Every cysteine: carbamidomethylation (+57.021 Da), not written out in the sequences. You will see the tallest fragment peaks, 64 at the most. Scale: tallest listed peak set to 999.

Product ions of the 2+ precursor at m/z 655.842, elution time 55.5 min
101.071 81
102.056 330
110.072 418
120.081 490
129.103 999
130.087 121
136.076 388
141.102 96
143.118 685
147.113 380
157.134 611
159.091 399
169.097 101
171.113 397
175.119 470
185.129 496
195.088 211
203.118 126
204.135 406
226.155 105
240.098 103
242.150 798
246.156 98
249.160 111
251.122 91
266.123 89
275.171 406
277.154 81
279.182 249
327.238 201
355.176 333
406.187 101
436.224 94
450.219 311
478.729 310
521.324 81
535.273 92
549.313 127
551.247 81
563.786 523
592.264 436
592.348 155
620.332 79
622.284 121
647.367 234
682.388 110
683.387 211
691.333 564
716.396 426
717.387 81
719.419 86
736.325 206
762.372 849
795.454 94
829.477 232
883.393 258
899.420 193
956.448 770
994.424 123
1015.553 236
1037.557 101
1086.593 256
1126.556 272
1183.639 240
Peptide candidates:
* ALGLGHAVWCAR (prob. 99%)
PTMs: only the fixed ones | Calculated monoisotopic mass: 1309.6714 Da | Explained intensity: 52% | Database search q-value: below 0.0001 | Species: Paracoccus denitrificans | Observed mass: 1309.669 Da
Peaks accounted for: y1 +R 175.119, y2 +A 246.156, y3 +C 406.187, y4 +W 592.264, y5 +V 691.333, y6 +A 762.372, y7 +H 899.420, y7^2 450.219, y8 +G 956.448, y8^2 478.729, y9^2 +L 535.273, y10 +G 1126.556, y10^2 563.786, b2 +AL 185.129, b3 +G 242.150, b6 +LGH 549.313, b8 +AV 719.419, a2 157.134, LG-28 internal 143.118, LG internal 171.113, GH internal 195.088, GHA internal 266.123, H immonium 110.072, W immonium 159.091
Apparently also in the isolation window: KPAWIAGALEAGK/2 at m/z 656.37, with y1 147.113, y2 204.135, b2 226.155, y3 275.171, y8 716.396, b8 795.454, y9 829.477, y10 1015.553, y11 1086.593, y12 1183.639

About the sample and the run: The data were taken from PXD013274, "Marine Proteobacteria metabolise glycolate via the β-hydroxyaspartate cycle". Biological source: Paracoccus denitrificans PD1222. The sample: strain: PD1222; material: cells; time: mid-exponential phase; extract: SDS lysate, tryptic peptides (SP3). Protease used: trypsin. These spectra were measured on Q Exactive.